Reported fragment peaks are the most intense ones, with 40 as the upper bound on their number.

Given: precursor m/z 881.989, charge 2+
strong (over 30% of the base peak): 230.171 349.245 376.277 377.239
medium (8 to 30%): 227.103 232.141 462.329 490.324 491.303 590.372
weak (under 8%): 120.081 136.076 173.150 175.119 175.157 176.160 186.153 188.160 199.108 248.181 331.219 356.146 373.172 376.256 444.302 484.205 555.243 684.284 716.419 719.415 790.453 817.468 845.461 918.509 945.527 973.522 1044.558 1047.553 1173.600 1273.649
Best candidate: (tmt)-FLPEEQAEVDK(tmt), probability 99%
Modifications: a TMT 6/10/11-plex tag on the N-terminus and a TMT 6/10/11-plex tag on K11; Molecular formula: C74[13C]8H129N15[15N]2O25; Monoisotopic mass: 1761.9555 Da; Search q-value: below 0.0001; From protein: MTOR-associated protein MEAK7 (Meak7, Q8K0P3); Protein's organism: Mus musculus; Neutral mass: 1761.963 Da; Order taken from the database: P3-E4
Annotated peaks: 120.08 imm(F), 199.11 int(PE-CO), 227.10 int(PE), 230.17 whole tag, 349.25 a1, 356.15 int(PEE), 376.28 y1, 377.24 b1, 462.33 a2, 484.21 int(PEEQ), 490.32 b2, 491.30 y2, 555.24 int(PEEQA), 590.37 y3, 684.28 int(PEEQAE), 716.42 b4, 719.42 y4, 790.45 y5, 817.47 a5, 845.46 b5, 918.51 y6, 945.53 a6, 973.52 b6, 1044.56 b7, 1047.55 y7, 1173.60 b8, 1273.65 y9

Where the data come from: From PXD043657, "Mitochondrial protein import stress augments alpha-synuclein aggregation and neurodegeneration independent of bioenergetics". Sample origin: Mus musculus. Conditions of this sample: material: spinal cord, Triton X-100 insoluble fraction; extract: 0.5% Triton X-100 insoluble fraction. Digested with trypsin. Measured on Orbitrap Fusion Lumos.